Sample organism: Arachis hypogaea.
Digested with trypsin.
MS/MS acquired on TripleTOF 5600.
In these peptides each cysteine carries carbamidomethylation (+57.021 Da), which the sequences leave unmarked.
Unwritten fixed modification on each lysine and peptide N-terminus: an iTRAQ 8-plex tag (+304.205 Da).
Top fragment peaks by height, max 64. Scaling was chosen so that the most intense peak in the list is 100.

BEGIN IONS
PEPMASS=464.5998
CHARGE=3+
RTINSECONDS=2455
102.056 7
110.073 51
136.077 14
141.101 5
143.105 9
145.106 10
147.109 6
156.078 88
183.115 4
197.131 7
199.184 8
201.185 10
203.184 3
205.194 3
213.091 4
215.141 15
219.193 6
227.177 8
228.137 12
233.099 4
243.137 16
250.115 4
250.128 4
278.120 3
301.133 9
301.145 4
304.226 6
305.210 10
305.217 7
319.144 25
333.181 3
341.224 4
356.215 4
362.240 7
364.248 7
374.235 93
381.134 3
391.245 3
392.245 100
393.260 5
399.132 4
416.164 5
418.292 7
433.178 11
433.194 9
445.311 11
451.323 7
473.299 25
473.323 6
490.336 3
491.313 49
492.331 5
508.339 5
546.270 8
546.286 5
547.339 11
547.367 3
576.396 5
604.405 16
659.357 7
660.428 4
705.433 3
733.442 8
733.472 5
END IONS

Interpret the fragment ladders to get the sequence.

The neutral mass of the precursor (m/z 464.5998, 3+) is 1390.778 Da.

y series, C-terminal residue first, counted from water plus a proton (19.018):
y1 156.078: +137.060 = H
y2 319.144: +163.066 = Y
y3 433.178: +114.034 = N
y4 546.270: +113.092 = L/I
y5 659.357: +113.087 = L/I
Step from the last y ion to MH+: 732.43 = a gap (residues unknown)

Stepping through the b ions from the N-terminus, beginning from a proton (1.007):
b1 392.245: +391.238 = S with the terminal +304.21
b2 491.313: +99.068 = V
b3 604.405: +113.092 = L/I
b4 733.442: +129.037 = E

The peptide assignment is SVLELLNYH, for which the calculated mass is 1390.776 Da. The steps do not tell L from I, so the letters chosen there are not shown by the ladders.

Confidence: confident, 99%
Fragment ions:
mz,ion
102.06,immonium E
110.07,immonium H
136.08,immonium Y
156.08,y(1)+
215.14,int LE-CO
227.18,int LL
228.14,int LN
243.14,int LE
301.13,y(2)-H2O+
319.14,y(2)+
364.25,a(1)+
392.25,b(1)+
416.16,y(3)-NH3+
433.18,y(3)+
473.30,b(2)-H2O+
491.31,b(2)+
546.27,y(4)+
576.40,a(3)+
604.41,b(3)+
659.36,y(5)+
733.44,b(4)+